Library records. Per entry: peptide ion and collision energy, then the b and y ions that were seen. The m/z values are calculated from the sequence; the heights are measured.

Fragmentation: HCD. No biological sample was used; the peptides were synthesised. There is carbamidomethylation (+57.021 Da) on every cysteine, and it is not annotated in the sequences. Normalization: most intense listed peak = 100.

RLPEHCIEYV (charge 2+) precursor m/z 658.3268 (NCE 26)
118.086 2 y1
270.192 4 b2
281.150 13 y2
317.177 2 b5^2
397.192 24 b6^2
410.192 3 y3
453.734 17 b7^2
496.288 5 b4
518.256 100 b8^2
599.787 48 b9^2
633.347 11 b5
683.307 2 y5
793.377 5 b6
820.366 2 y6
906.461 12 b7
1035.504 19 b8
1046.461 3 y8
1198.567 2 b9

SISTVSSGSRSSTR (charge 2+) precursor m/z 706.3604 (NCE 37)
175.119 71 y1
201.123 100 b2
288.155 29 b3
450.231 14 y4
512.263 14 y10^2
562.786 29 y11^2
606.302 57 y12^2
924.449 29 y9
1237.602 14 b13

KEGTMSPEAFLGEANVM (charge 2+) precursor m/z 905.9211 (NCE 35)
150.058 34 y1
249.127 50 y2
258.145 12 b2
315.166 15 b3
363.170 6 y3
416.214 6 b4
434.207 6 y4
466.213 22 b9^2
539.747 30 b10^2
547.254 27 b5
596.289 18 b11^2
620.271 4 y6
624.800 20 b12^2
634.286 61 b6
689.321 18 b13^2
724.840 6 b14^2
733.355 5 y7
781.861 6 b15^2
831.396 29 b16^2
860.382 29 b8
931.419 68 b9
1078.487 100 b10
1191.571 55 b11
1248.593 19 b12
1377.635 11 b13
1448.673 8 b14

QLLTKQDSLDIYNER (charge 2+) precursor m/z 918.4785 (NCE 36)
175.119 34 y1
242.150 44 b2
304.162 4 y2
355.234 25 b3
418.204 10 y3
581.268 25 y4
690.841 8 y11^2
694.352 100 y5
809.379 24 y6
922.463 12 y7
1009.495 80 y8
1124.522 65 y9
1252.580 76 y10
1380.675 36 y11
1481.723 35 y12
1594.807 10 y13

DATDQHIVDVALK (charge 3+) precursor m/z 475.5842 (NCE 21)
147.113 1 y1
187.071 17 b2
288.119 2 b3
430.302 2 y4
447.774 2 y8^2
511.803 6 y9^2
545.329 3 y5
569.317 19 y10^2
619.841 100 y11^2
644.398 5 y6
757.482 2 y7

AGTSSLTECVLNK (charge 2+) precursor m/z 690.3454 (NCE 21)
129.066 2 b2
147.113 21 y1
230.114 20 b3
261.156 59 y2
317.146 13 b4
374.240 41 y3
404.178 14 b5
473.308 12 y4
488.760 1 y8^2
517.262 23 b6
532.276 2 y9^2
575.792 13 y10^2
618.309 12 b7
626.316 29 y11^2
633.339 33 y5
654.827 10 y12^2
747.352 9 b8
762.381 41 y6
863.429 100 y7
907.383 3 b9
976.513 37 y8
1006.451 11 b10
1063.545 35 y9
1119.535 13 b11
1150.577 21 y10
1233.578 7 b12
1251.625 1 y11

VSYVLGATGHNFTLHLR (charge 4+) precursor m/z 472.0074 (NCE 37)
175.119 57 y1
187.108 34 b2
213.135 8 y3^2
269.677 2 y4^2
288.203 35 y2
346.526 2 y8^3
350.171 27 b3
365.533 2 y9^3
393.735 1 y6^2
422.895 2 y11^3
425.262 56 y3
441.902 1 y12^3
449.239 2 b4
450.756 4 y7^2
519.286 51 y8^2
538.346 31 y4
547.796 27 y9^2
598.320 30 y10^2
633.839 15 y11^2
639.394 47 y5
662.349 71 y12^2
718.891 35 y13^2
786.462 56 y6
900.505 100 y7
1037.564 19 y8
1094.585 25 y9
1195.633 10 y10
1266.670 2 y11
1323.692 6 y12

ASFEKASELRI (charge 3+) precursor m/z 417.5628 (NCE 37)
132.102 3 y1
159.076 17 b2
288.203 28 y2
401.287 40 y3
408.751 10 y7^2
473.272 2 y8^2
530.330 11 y4
546.806 2 y9^2
563.282 3 b5
590.322 2 y10^2
617.362 51 y5
688.399 100 y6
816.494 39 y7
945.536 17 y8

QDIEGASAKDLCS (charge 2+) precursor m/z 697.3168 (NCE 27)
106.050 6 y1
244.093 100 b2
266.081 84 y2
357.177 64 b3
379.165 7 y3
486.219 30 b4
494.192 3 y4
519.232 3 y10^2
543.241 4 b5
564.780 9 b11^2
575.774 3 y11^2
614.278 9 b6
622.286 30 y5
644.796 12 b12^2
693.324 22 y6
701.310 3 b7
780.356 62 y7
851.393 23 y8
908.414 87 y9
1015.469 6 b10
1037.457 62 y10
1128.553 20 b11
1150.541 25 y11
1265.568 6 y12

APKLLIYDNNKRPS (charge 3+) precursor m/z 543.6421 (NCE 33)
106.050 3 y1
169.097 29 b2
203.103 24 y2
297.192 17 b3
301.174 9 y5^2
358.196 31 y6^2
359.204 27 y3
410.276 28 b4
415.709 13 y7^2
457.771 1 b8^2
487.299 18 y4
497.241 53 y8^2
523.360 28 b5
553.783 55 y9^2
601.342 17 y5
610.325 85 y10^2
636.444 22 b6
666.867 100 y11^2
713.912 2 b12^2
715.385 26 y6
730.915 72 y12^2
779.441 14 y13^2
799.508 2 b7
830.411 31 y7
914.535 4 b8
993.475 49 y8
1106.559 18 y9
1219.643 9 y10
1332.727 3 y11

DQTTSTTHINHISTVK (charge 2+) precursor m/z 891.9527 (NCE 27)
147.113 15 y1
244.093 57 b2
246.181 38 y2
345.140 57 b3
434.261 98 y4
547.345 38 y5
618.784 38 b11^2
669.362 28 y12^2
675.326 28 b12^2
718.842 45 b13^2
719.886 100 y13^2
769.366 31 b14^2
770.410 90 y14^2
798.447 58 y7
818.900 53 b15^2
834.439 56 y15^2
872.374 43 b8
911.531 55 y8
1048.590 84 y9
1099.501 27 b10
1149.637 58 y10
1236.560 31 b11
1250.685 62 y11
1337.717 76 y12
1349.644 48 b12
1438.765 37 y13

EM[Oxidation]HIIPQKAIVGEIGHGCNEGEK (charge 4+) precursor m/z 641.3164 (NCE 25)
147.113 3 y1
277.085 3 b2
414.144 3 b3
465.690 6 y8^2
494.201 3 y9^2
527.228 6 b4
532.781 9 b9^2
550.743 6 y10^2
609.300 6 y17^3
640.312 12 b5
641.651 100 y18^3
643.775 15 y12^2
679.346 9 y19^3
693.309 21 y13^2
717.041 3 y20^3
749.851 15 y14^2
762.727 15 y21^3
785.370 29 y15^2
793.315 6 y7
849.417 9 y16^2
865.424 3 b7
961.973 3 y18^2